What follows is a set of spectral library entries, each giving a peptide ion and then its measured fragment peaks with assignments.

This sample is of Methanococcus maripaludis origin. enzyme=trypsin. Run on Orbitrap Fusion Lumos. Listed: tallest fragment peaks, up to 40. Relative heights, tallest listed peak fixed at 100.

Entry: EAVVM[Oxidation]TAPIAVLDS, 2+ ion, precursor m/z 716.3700
(143.117,15%) [internal-AV-CO]
(171.112,18%) [internal-AV]
(183.112,15%)
(183.148,36%) [internal-PI-CO]
(185.164,24%) [internal-VL-CO]
(201.086,25%) [b2]
(201.122,39%) [internal-LD-CO]
(203.065,40%) [y2-H2O]
(211.143,17%) [internal-PI]
(213.158,23%) [internal-VL]
(221.075,49%) [y2]
(229.117,92%) [internal-LD]
(249.089,14%) [internal-M[Oxidation]T]
(282.180,51%) [internal-API]
(300.153,31%) [b3]
(316.148,43%) [y3-H2O]
(328.185,28%) [internal-VLD]
(334.159,39%) [y3]
(381.249,23%) [internal-PIAV]
(399.220,21%) [b4]
(408.200,17%)
(464.741,23%)
(500.258,64%)
(528.246,18%) [b5-H2O]
(601.272,17%)
(609.355,16%) [internal-PIAVLD]
(611.285,21%)
(619.276,15%)
(629.298,17%) [b6-H2O]
(647.303,14%) [b6]
(682.324,38%)
(700.333,83%) [b7-H2O]
(714.399,24%) [y7]
(718.339,100%) [b7]
(910.463,17%) [b9-H2O]
(928.472,42%) [b9]
(981.500,33%) [b10-H2O]
(999.509,96%) [b10]
(1080.568,19%) [b11-H2O]
(1098.574,32%) [b11]
Probability correct: 99%

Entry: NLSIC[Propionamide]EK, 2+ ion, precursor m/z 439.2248
(84.080,8%) [Imm-K-NH3]
(86.096,100%) [Imm-L/I]
(88.039,14%)
(129.101,18%) [y1-H2O]
(130.085,10%) [y1-NH3]
(136.075,8%)
(141.101,8%)
(147.058,21%)
(147.112,25%) [y1]
(155.117,20%)
(157.133,14%)
(173.127,14%) [internal-LS-CO]
(175.118,10%)
(183.112,29%) [internal-LS-H2O]
(185.128,13%)
(200.138,94%) [a2]
(201.122,11%) [internal-LS]
(210.024,36%)
(211.009,8%)
(211.107,8%) [b2-NH3]
(214.117,8%)
(221.101,10%)
(228.133,15%) [b2]
(229.001,35%)
(249.098,9%)
(258.144,13%) [y2-H2O]
(260.196,12%)
(276.155,15%) [y2]
(285.155,9%)
(304.095,8%) [internal-C[Propionamide]E]
(324.190,8%)
(329.218,27%)
(422.203,8%)
(450.201,50%) [y3]
(473.307,30%)
(544.345,79%)
(563.287,16%) [y4]
(631.376,9%)
(650.319,57%) [y5]
(773.384,8%)
Probability correct: 90%

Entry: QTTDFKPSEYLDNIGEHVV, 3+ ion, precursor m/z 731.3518
(110.070,58%) [Imm-H]
(129.101,52%)
(136.075,100%) [Imm-Y]
(140.070,25%)
(184.107,22%)
(185.091,48%) [internal-PS]
(212.102,20%) [b2-H2O]
(230.113,21%) [b2]
(237.132,31%) [internal-HV]
(276.170,22%) [internal-FK]
(296.125,22%)
(314.134,22%) [b3-NH3]
(324.129,52%) [internal-GEH]
(354.213,57%) [y3]
(423.198,39%) [internal-GEHV]
(428.177,42%) [b4-H2O]
(429.163,53%) [b4-NH3]
(442.228,23%) [internal-KPSE]
(477.196,25%) [internal-PSEY]
(540.277,74%) [y5]
(575.246,25%) [b5-H2O]
(576.240,20%)
(605.293,26%)
(653.358,18%) [y6]
(653.634,27%)
(666.283,26%)
(703.338,27%) [b6-H2O]
(704.331,29%) [b6-NH3]
(705.314,18%)
(725.351,48%) [parent-H2O^3]
(765.351,28%)
(767.400,34%) [y7]
(865.410,22%) [y8-NH3]
(874.434,19%)
(882.430,80%) [y8]
(995.510,30%) [y9]
(1017.450,51%) [b9-NH3]
(1158.564,19%) [y10]
(1180.512,28%) [b10-NH3]
(1471.697,37%) [y13]
Probability correct: 99%